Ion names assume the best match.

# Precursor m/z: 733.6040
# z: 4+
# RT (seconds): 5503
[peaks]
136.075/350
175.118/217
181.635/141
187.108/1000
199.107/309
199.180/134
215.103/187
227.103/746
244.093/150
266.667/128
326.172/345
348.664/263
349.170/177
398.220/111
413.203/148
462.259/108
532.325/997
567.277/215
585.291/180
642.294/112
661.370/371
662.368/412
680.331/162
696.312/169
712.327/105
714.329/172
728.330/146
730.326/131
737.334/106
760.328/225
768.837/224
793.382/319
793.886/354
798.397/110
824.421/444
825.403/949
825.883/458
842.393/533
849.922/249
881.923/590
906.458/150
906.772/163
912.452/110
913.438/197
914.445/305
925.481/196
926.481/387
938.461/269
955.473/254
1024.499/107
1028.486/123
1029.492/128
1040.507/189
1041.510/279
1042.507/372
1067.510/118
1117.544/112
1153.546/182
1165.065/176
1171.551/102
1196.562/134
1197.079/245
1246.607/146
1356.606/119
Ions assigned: y3+ +SDK at 349.170; y4+ +L at 462.259; y12++ at 768.837; y14++ +IL at 881.923; y15++ +I at 938.461; y18++ +TEQ at 1117.544; y20++ +SA at 1196.562; b2+ +DV at 215.103; b17++ at 955.473; y12-NH3++ at 760.328; y14-CH4SO++ at 849.922; y15-CH4SO++ at 906.458; b7-H2O+ at 680.331; a2+ at 187.108; int(VPE) at 326.172; int(PEVS) at 413.203; int(PEVSAT) at 585.291
Hits:
#1 DVPEVSATEQIILQEKEM[+15.9949]M[+15.9949]EHLSDK 90%
Theoretical neutral mass: 2930.3889 Da
Backbone bonds with an ion: 9 of 24
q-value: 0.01
Observed mass: 2930.387 Da
Order not shown by the fragments: D1-V2, P3-V5, S6-A7, T8-Q10, Q14-E17, M18-H21, S23-K25
Probable second peptide in the scan: LFHDESLANEDTYEPFLR (3+), giving y1+ at 175.118; b3+ at 398.220; y4+ at 532.325; y5+ at 661.370; b8+ at 913.438; y7+ at 925.481; y8+ at 1040.507

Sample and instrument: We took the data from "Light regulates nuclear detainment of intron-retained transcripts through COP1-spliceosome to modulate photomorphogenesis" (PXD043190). Origin (species): Arabidopsis thaliana. Recorded for this sample: genotype: DCS2 overexpression (YFP tag); treatment: immunoprecipitation bait DCS2 (YFP tag). Cleaved with trypsin. Which instrument and fragmentation? Orbitrap Fusion and HCD.